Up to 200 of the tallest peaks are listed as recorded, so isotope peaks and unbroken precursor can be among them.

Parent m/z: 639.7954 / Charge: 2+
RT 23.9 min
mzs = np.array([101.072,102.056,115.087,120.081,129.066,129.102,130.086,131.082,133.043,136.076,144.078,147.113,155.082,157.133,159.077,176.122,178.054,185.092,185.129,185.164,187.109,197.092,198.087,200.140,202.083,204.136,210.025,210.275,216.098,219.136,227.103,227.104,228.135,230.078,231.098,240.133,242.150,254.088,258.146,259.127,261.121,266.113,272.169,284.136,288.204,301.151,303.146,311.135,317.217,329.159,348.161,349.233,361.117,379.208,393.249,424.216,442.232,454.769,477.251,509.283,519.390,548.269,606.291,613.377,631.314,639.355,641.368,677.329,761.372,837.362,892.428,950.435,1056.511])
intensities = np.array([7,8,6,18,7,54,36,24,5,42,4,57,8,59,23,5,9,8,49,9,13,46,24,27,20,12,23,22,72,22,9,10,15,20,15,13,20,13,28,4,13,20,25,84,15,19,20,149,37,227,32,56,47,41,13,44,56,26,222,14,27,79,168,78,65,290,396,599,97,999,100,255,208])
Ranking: {"[+42.0106]-ATNLC[+57.0215]AEC[+57.0215]GIK": "99%"}
Precursor error: +1.4 ppm
Backbone bonds with an ion: 7 of 10
Precursor neutral mass: 1277.576 Da
Stretches of unproven order: A1-N3, G9-I10
Ion assignments: imm. E (102.056) | y1-H2O (129.102) | y1-NH3 (130.086) | imm. C(cam) (133.043) | y1 (147.113) | a2 (187.109) | b2-H2O (197.092) | internal-TN-H2O (198.087) | internal-NL-CO (200.140) | internal-TN (216.098) | internal-NL (228.135) | a3 (301.151) | b3-H2O (311.135) | y3 (317.217) | internal-C[+57.0215]AE (361.117) | b4-H2O (424.216) | b4 (442.232) | y4 (477.251) | y5 (606.291) | y6 (677.329) | y7 (837.362) | y8 (950.435)

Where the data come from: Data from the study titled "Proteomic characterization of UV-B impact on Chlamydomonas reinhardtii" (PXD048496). Source species: Chlamydomonas reinhardtii. Peptides were produced with trypsin as the protease. Which instrument? Q Exactive HF.